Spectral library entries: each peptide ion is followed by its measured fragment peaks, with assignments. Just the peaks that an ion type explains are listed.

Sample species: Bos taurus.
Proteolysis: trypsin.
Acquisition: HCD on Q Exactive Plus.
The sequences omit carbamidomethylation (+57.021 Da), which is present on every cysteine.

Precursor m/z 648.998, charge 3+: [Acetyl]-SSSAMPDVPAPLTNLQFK
[120.0806]=7 [imm F]
[129.1025]=8 [y1-18]
[130.0499]=9 [b1]
[130.0864]=4 [y1-17]
[141.1023]=17 [internal-PA-28]
[147.1130]=8 [y1]
[169.0973]=20 [internal-PA]
[183.1493]=22 [internal-PL-28]
[185.0923]=11 [internal-PD-28]
[197.1288]=3 [internal-VP]
[199.0714]=18 [b2-18]
[211.1439]=11 [internal-PL]
[213.0870]=100 [internal-PD]
[216.0974]=3 [internal-TN]
[228.0979]=11 [internal-SSA-18]
[242.1495]=3 [internal-LQ]
[246.1081]=4 [internal-SSA]
[266.1519]=3 [internal-PAP]
[286.1034]=71 [b3-18]
[294.1807]=13 [y2]
[304.1139]=13 [b3]
[312.1555]=54 [internal-PDV]
[312.1903]=5 [internal-PLT]
[329.1815]=4 [internal-LTN]
[344.1269]=20 [internal-MPD]
[357.1402]=97 [b4-18]
[375.1508]=50 [b4]
[377.1520]=3 [internal-SSAM]
[379.2346]=3 [internal-PAPL]
[404.2288]=4 [y3-18]
[405.2121]=6 [y3-17]
[409.2091]=6 [internal-PDVP]
[422.2415]=5 [y3]
[426.2339]=5 [internal-PLTN]
[443.1962]=10 [internal-MPDV]
[457.2419]=3 [internal-TNLQ]
[471.7759]=9 [y8-18^2+]
[480.7796]=48 [y8^2+]
[488.1813]=3 [b5-18]
[506.1925]=9 [b5]
[535.3273]=7 [y4]
[539.3219]=8 [internal-PLTNL]
[564.8215]=6 [y10^2+]
[614.3588]=3 [y11^2+]
[667.3804]=7 [internal-PLTNLQ]
[720.4012]=3 [y13^2+]
[750.4150]=35 [y6]
[817.3417]=4 [b8]
[863.5003]=12 [y7]
[943.5334]=4 [y8-17]
[960.5519]=66 [y8]
[1031.5881]=12 [y9]
[1110.6328]=3 [y10-18]
[1111.6257]=4 [y10-17]
[1128.6427]=67 [y10]
Confidence in the match: 99%

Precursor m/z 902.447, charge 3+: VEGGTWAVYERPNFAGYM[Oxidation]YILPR
[120.0809]=10 [imm F]
[136.0759]=17 [imm Y]
[159.0916]=25 [imm W]
[175.1188]=8 [y1]
[183.1491]=9 [internal-LP-28]
[198.0869]=6 [internal-GGT-18]
[201.1234]=100 [a2]
[211.1081]=9 [b2-18]
[211.1441]=6 [internal-LP]
[216.0983]=8 [internal-GGT]
[229.1182]=59 [b2]
[244.0925]=7 [internal-EGG]
[255.1451]=9 [y2-17]
[272.1717]=15 [y2]
[286.1405]=9 [b3]
[315.1674]=8 [a4]
[325.1495]=5 [b4-18]
[343.1654]=5 [b4]
[345.1388]=6 [internal-EGGT]
[385.2556]=9 [y3]
[426.1982]=12 [b5-18]
[444.2125]=5 [b5]
[498.3372]=7 [y4]
[612.2778]=6 [b6-18]
[661.4026]=12 [y5]
[683.3129]=10 [b7-18]
[782.3852]=6 [b8-18]
[807.4166]=9 [y13^2+]
[863.4154]=7 [y14-17^2+]
[871.9413]=7 [y14^2+]
[872.4372]=9 [y14^2+ iso1]
[921.4705]=22 [y15-64^2+]
[953.4702]=41 [y15^2+]
[971.0071]=19 [y16-64^2+]
[971.5064]=30 [y7]
[1003.0053]=41 [y16^2+]
[1006.5258]=31 [y17-64^2+]
[1038.5239]=45 [y17^2+]
[1099.5620]=30 [y9]
[1123.0646]=6 [y18-17^2+]
[1131.5641]=55 [y18^2+]
[1178.6008]=8 [y20-64^2+]
[1182.0853]=21 [y19^2+]
[1207.1138]=37 [y21-64^2+]
[1210.5883]=22 [y20^2+]
[1230.1158]=9 [y21-18^2+]
[1230.6071]=17 [b11-18]
[1239.1162]=82 [y21^2+]
[1271.6364]=7 [y22-64^2+]
[1294.6298]=7 [y22-18^2+]
[1303.6392]=17 [y22^2+]
[1457.7283]=5 [y12]
Confidence in the match: 99%

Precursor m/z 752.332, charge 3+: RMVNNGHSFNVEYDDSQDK
[120.0811]=9 [imm F]
[129.1022]=25 [y1-18]
[130.0866]=16 [y1-17]
[136.0758]=8 [imm Y]
[147.1129]=26 [y1]
[262.1400]=35 [y2]
[336.6652]=5 [b6^2+]
[349.1496]=7 [internal-SFN]
[373.1720]=6 [y3-17]
[387.2172]=6 [b3]
[390.1985]=6 [y3]
[405.1952]=74 [b7^2+]
[439.7061]=55 [b8-18^2+]
[448.7113]=88 [b8^2+]
[477.2300]=44 [y4]
[501.2605]=8 [b4]
[513.2407]=29 [b9-18^2+]
[522.2463]=16 [b9^2+]
[570.2625]=19 [b10-18^2+]
[570.7578]=23 [b10-17^2+]
[579.2668]=100 [b10^2+]
[592.2589]=26 [y5]
[615.3040]=26 [b5]
[619.7982]=6 [b11-18^2+]
[620.2877]=9 [b11-17^2+]
[628.8009]=53 [b11^2+]
[644.3312]=8 [a6]
[672.3257]=63 [b6]
[684.3173]=8 [b12-18^2+]
[684.8131]=13 [b12-17^2+]
[693.3234]=41 [b12^2+]
[707.2828]=18 [y6]
[746.3278]=36 [p-18^3+]
[774.8540]=8 [b13^2+]
[792.3373]=7 [y13^2+]
[809.3817]=30 [b7]
[823.8604]=6 [b14-17^2+]
[832.3656]=9 [b14^2+]
[870.3469]=45 [y7]
[881.3637]=8 [b15-17^2+]
[889.8853]=11 [b15^2+]
[896.4100]=8 [b8]
[981.3806]=14 [y8-18]
[999.3911]=56 [y8]
[1043.4835]=6 [b9]
[1098.4581]=27 [y9]
[1212.5017]=32 [y10]
[1359.5709]=22 [y11]
[1446.6014]=26 [y12]
Confidence in the match: 99%

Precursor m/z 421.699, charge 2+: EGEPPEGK
[129.1020]=9 [y1-18]
[147.1123]=8 [y1]
[159.0759]=8 [a2]
[169.0614]=28 [b2-18]
[187.0709]=15 [b2]
[195.1132]=4 [internal-PP]
[204.1339]=31 [y2]
[227.1022]=8 [internal-EP]
[264.1451]=40 [y5^2+]
[298.1038]=9 [b3-18]
[324.1538]=4 [internal-EPP]
[333.1753]=7 [y3]
[395.1553]=5 [b4-18]
[430.2289]=67 [y4]
[509.2720]=7 [y5-18]
[527.2823]=100 [y5]
Confidence in the match: 99%

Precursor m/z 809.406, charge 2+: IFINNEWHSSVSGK
[120.0809]=43 [imm F]
[129.1023]=16 [y1-18]
[130.0862]=8 [y1-17]
[147.1128]=12 [y1]
[159.0917]=4 [imm W]
[186.1235]=6 [y2-18]
[204.1342]=23 [y2]
[225.0983]=12 [internal-HS]
[228.1341]=8 [internal-IN]
[229.0934]=7 [internal-NN]
[233.1647]=99 [a2]
[261.1597]=100 [b2]
[273.1556]=3 [y3-18]
[291.1661]=49 [y3]
[342.1771]=4 [y7-18^2+]
[358.1347]=7 [internal-NNE]
[374.2437]=7 [b3]
[375.2033]=5 [internal-FIN]
[390.2320]=8 [y4]
[471.2193]=5 [internal-INNE]
[477.2697]=12 [y5]
[488.2848]=4 [b4]
[540.2184]=5 [internal-EWHS]
[564.2991]=34 [y6]
[565.7640]=4 [y10^2+]
[614.2741]=7 [y11-17^2+]
[622.7866]=20 [y11^2+]
[670.3234]=4 [y12-18^2+]
[670.8170]=9 [y12-17^2+]
[679.3283]=29 [y12^2+]
[683.3494]=5 [y7-18]
[701.3579]=36 [y7]
[714.3467]=3 [b6-17]
[744.3483]=8 [y13-17^2+]
[752.8629]=16 [y13^2+]
[800.8931]=14 [p-17^2+]
[887.4363]=29 [y8]
[1016.4792]=15 [y9]
[1054.5175]=5 [b8]
[1113.5016]=4 [y10-17]
[1130.5219]=19 [y10]
[1141.5387]=3 [b9]
[1226.5508]=4 [y11-18]
[1227.5444]=11 [y11-17]
[1244.5665]=39 [y11]
[1309.6261]=4 [b11-18]
[1327.6477]=3 [b11]
[1339.6508]=3 [y12-18]
[1340.6282]=7 [y12-17]
[1357.6512]=24 [y12]
[1504.7153]=3 [y13]
Confidence in the match: 99%